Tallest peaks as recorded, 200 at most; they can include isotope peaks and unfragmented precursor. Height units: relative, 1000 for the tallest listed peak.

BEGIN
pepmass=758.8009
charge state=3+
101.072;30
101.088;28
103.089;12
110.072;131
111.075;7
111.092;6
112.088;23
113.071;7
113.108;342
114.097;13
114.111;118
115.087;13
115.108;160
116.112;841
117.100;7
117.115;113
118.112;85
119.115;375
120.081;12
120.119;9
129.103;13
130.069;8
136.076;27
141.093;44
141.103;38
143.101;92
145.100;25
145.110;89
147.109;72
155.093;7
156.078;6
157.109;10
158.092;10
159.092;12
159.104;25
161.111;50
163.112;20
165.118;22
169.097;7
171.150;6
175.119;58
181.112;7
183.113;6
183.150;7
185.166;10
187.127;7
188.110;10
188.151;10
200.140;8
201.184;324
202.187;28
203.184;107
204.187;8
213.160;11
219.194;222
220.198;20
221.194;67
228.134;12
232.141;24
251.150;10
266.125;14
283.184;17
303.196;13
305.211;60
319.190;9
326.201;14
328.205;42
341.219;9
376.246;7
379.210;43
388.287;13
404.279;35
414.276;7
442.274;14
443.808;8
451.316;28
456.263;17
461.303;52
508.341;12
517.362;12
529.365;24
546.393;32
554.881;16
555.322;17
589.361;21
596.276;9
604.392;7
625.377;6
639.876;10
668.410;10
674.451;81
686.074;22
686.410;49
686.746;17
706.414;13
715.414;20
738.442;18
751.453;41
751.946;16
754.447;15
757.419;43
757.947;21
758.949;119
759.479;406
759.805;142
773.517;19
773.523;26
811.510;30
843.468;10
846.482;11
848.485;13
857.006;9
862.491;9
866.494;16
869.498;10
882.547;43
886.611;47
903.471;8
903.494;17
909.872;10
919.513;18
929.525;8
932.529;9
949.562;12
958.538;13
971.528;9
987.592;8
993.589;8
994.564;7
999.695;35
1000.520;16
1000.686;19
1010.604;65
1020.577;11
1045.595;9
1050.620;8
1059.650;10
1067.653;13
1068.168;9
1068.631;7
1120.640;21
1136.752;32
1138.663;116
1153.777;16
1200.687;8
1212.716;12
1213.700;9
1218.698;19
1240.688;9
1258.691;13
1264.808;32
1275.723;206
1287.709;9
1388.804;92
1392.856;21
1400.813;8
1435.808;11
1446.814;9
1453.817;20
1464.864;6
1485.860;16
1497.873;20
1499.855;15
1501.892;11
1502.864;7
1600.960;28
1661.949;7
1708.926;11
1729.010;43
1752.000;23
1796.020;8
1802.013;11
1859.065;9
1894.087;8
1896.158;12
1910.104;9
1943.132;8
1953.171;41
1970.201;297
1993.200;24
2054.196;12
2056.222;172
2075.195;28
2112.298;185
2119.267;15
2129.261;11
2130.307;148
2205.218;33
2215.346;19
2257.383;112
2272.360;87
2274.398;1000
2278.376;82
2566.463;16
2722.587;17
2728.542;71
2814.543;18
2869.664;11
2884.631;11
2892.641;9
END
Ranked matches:
#1 LK[+304.2054]QVLLHQQAK[+304.2054]FGR - very strong
Molecular formula: C90[13C]14H176N30[15N]2O24; Calculated mass: 2273.3946 Da; Error: -6.0 ppm; Matched intensity: 48%; Cleavages seen: 12 of 13; Protein: Lactotransferrin (LTF, P02788); Species: Homo sapiens; Observed mass: 2273.381 Da
Peak annotations: 175.119 y1, 232.141 y2, 379.210 y3, 811.510 y4, 882.547 y5, 1010.604 y6, 1138.663 y7, 1275.723 y8, 1388.804 y9, 1501.892 y10, 751.453 y10 2+, 1600.960 y11, 1729.010 y12, 546.393 b2, 674.451 b3, 773.517 b4, 886.611 b5, 443.808 b5 2+, 999.695 b6, 1136.752 b7, 1264.808 b8, 1392.856 b9, 157.109 y1-H2O, 158.092 y1-NH3, 993.589 y6-NH3, 1258.691 y8-NH3, 529.365 b2-NH3, 2274.398 precursor, 341.219 internal QVL, 101.072 imm. Q, 110.072 imm. H, 112.088 imm. R-NH3, 305.211 whole tag, 113.108 reporter ion, 114.111 reporter ion, 115.108 reporter ion, 116.112 reporter ion, 117.115 reporter ion, 118.112 reporter ion, 119.115 reporter ion, 120.119 reporter ion, 111.075 imm. H isotope

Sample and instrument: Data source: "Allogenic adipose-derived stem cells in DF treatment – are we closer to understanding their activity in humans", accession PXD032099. Species: Homo sapiens. Experimental condition: material: wound scraping; clinical group: neuropathic diabetic foot ulcer. Enzymatic digestion was performed using trypsin. The experiment used Q Exactive as its mass spectrometer. Charge deconvolution was applied to those fragments whose charge was readable.